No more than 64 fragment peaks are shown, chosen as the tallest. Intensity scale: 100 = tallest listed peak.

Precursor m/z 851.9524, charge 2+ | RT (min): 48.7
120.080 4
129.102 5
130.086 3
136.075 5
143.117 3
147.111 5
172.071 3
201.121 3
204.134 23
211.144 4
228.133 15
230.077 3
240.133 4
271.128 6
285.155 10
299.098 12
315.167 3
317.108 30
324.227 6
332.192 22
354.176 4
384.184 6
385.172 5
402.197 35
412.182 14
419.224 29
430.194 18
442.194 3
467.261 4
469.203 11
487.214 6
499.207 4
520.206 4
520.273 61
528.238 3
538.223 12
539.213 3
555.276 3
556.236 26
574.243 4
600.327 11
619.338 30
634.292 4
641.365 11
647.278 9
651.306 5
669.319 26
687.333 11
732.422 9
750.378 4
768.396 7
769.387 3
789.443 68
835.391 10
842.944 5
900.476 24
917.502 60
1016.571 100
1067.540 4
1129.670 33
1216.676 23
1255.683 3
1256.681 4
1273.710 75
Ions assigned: y1 +K (147.111); y2 +G (204.134); y4 +GA (332.192); y5 +S (419.224); y6 +T (520.273); y7 +V (619.338); y8 +L (732.422); y9 +G (789.443); y10 +Q (917.502); y11 +V (1016.571); y13 +SI (1216.676); y14 +G (1273.710); b4 (317.108); b5 +L (430.194); b6 +G (487.214); b7 +S (574.243); b8 +I (687.333); y1-H2O (129.102); y1-NH3 (130.086); y4-NH3 (315.167); y5-NH3 (402.197); y10-NH3 (900.476); y13-NH3²⁺ (600.327); y14-H2O (1255.683); y14-NH3 (1256.681); b4-H2O (299.098); b5-H2O (412.182); b6-H2O (469.203); b7-H2O (556.236); b8-H2O (669.319); b9-H2O (768.396); b12-NH3 (1067.540); precursor-H2O²⁺ (842.944); int. SI (201.121); int. VQ (228.133); int. DGG (230.077); int. VQG (285.155)
Leading candidate: SDGGLGSIVQGLVTSGAGK
Conf.: almost certain
Mass error: +0.3 ppm | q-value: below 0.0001 | Protein: Neuropeptide (NEZAVI_LOCUS13199, A0A9P0MRU4) | Measured neutral mass: 1701.890 Da

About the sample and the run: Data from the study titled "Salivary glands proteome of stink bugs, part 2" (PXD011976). Organism: Nezara viridula. Conditions of this sample: material: salivary glands; sex and stage: mature female; extract: soluble protein extract, trypsin digest. Peptides were produced with trypsin as the protease. The mass spectrometer was Q Exactive Plus.